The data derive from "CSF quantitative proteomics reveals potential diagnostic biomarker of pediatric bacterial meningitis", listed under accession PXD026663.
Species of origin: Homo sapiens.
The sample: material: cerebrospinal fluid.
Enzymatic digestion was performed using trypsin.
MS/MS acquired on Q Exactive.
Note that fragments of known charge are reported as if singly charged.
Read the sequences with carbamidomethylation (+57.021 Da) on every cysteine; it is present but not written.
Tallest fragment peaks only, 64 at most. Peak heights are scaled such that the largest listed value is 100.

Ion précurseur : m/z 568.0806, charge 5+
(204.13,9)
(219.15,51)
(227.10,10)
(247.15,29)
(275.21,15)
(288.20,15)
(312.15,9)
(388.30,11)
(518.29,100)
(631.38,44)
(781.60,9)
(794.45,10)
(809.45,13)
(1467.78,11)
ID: FISLGEACKKVFLDCCNYITELR
Assignment confidence: uncertain, 60%
Other contenders: none of these, uncertain, 40%
Marked peaks:
mz,ion
288.20,y2+
631.38,y5+
794.45,y6+
518.29,b5+
219.15,int. VF-CO
247.15,int. VF